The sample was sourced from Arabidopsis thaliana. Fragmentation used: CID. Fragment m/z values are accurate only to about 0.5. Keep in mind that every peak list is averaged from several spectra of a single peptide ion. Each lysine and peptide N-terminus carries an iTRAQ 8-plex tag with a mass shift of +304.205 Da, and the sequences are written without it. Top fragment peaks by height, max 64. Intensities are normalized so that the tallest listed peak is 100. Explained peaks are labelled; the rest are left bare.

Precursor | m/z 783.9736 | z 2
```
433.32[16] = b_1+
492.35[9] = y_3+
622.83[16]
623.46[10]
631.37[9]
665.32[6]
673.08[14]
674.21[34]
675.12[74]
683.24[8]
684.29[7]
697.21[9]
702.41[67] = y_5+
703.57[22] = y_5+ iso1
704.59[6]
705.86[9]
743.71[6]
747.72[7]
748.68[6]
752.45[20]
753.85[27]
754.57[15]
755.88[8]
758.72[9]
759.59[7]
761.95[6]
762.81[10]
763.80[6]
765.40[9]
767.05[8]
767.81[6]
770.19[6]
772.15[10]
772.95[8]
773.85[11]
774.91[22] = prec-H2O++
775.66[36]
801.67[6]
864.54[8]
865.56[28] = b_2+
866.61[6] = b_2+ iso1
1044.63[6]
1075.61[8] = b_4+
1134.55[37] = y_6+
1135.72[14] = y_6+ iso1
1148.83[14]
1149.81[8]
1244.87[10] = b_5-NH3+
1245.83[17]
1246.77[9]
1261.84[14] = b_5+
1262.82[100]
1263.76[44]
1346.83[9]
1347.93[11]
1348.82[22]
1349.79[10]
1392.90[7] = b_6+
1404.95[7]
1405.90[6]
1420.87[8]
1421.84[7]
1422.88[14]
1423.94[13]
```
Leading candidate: QKPIWMR
Certainty: 90%
Runners-up: none
Modifications: only the fixed ones | Intensity explained: 26% | Backbone bonds with an ion: 5 of 6